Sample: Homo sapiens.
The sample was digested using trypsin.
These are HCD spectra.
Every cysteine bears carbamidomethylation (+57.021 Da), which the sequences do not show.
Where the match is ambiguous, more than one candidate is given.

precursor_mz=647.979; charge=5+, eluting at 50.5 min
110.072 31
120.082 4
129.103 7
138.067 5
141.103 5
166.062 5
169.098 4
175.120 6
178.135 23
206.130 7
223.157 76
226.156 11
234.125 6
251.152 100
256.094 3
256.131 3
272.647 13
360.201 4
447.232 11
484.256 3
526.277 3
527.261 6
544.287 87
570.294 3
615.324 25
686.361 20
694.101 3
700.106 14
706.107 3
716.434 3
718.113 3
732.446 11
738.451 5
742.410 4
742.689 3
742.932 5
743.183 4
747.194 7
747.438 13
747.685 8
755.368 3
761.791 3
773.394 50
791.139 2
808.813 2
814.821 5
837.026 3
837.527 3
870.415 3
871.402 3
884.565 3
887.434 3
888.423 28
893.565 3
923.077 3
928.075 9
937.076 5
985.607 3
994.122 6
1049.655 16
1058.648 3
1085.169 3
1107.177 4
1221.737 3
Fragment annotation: 175.120 (y1 +R) | 360.201 (y3 +GQ) | 447.232 (y4 +S) | 544.287 (y5 +P) | 272.647 (y5(2+)) | 615.324 (y6 +A) | 686.361 (y7 +A) | 773.394 (y8 +S) | 888.423 (y9 +N(+0.98)) | 251.152 (b2 +HL) | 526.277 (y5-H2O) | 527.261 (y5-NH3) | 870.415 (y9-H2O) | 871.402 (y9-NH3) | 223.157 (a2) | 141.103 (internal-PA-CO) | 169.098 (internal-PA) | 226.156 (internal-PK) | 256.131 (internal-PAS) | 570.294 (internal-PKN(+0.98)SAA) | 110.072 (imm H)
ID: HLPASYLYRVVLLRLKLSPKN(+0.98)SAAPSGQR
Conf.: 75%
Other candidates: HLPASYLYRVVLLRLKLSPKNSAAPSGQR isolated at M+1 (15%)